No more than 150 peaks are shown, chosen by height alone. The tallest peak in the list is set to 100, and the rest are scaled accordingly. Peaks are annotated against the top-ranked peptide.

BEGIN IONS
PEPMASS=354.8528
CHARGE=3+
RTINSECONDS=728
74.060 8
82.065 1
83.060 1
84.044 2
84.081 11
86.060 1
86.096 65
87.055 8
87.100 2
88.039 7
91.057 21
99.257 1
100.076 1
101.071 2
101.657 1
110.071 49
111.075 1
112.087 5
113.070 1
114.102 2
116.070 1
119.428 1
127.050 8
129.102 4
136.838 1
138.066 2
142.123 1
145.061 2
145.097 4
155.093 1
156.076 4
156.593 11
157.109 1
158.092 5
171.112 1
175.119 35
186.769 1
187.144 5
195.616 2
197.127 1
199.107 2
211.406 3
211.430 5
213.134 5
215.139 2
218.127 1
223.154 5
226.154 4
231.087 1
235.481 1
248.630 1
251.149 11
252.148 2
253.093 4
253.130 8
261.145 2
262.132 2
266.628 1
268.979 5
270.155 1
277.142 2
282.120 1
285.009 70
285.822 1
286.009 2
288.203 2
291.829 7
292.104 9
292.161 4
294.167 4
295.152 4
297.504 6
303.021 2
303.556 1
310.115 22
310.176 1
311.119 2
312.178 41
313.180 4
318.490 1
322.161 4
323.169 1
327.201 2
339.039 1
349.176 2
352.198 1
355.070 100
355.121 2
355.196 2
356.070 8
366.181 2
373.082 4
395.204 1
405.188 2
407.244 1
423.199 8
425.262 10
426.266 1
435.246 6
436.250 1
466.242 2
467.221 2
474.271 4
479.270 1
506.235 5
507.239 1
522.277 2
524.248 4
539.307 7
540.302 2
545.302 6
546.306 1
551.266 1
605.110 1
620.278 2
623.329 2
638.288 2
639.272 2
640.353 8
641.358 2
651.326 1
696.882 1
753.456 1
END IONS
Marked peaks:
175.119,y1
312.178,y2
156.593,y2++
425.262,y3
213.134,y3++
539.307,y4
270.155,y4++
640.353,y5
297.504,y7+++
310.115,b3
423.199,b4
524.248,b5
638.288,b6
157.109,y1-H2O
158.092,y1-NH3
294.167,y2-H2O
295.152,y2-NH3
522.277,y4-NH3
623.329,y5-NH3
292.104,b3-H2O
405.188,b4-H2O
506.235,b5-H2O
620.278,b6-H2O
145.061,a2
282.120,a3
395.204,a4
349.176,prec-NH3+++
187.144,LT-CO internal
197.127,LT-H2O internal
215.139,LT internal
223.154,HL-CO internal
251.149,HL internal
253.093,DH internal
352.198,HLT internal
466.242,HLTN internal
467.221,DHLT internal
74.060,imm T
86.096,imm L/I
87.055,imm N
88.039,imm D
110.071,imm H
112.087,imm R-NH3
87.100,imm L/I iso1
111.075,imm H iso1
311.119,b3 iso1
313.180,y2 iso1
426.266,y3 iso1
507.239,b5-H2O iso1
641.358,y5 iso1
Shortlist:
* GDHLTNLHR, confident, 99%
Error: -0.1 ppm | Share of listed intensity explained: 52% | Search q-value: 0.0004 | Measured neutral mass: 1061.537 Da

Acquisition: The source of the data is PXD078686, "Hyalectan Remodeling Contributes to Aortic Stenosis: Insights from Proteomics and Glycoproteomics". Origin (species): Homo sapiens. The digest was prepared with trypsin. How were the spectra acquired? On Q Exactive HF, using HCD.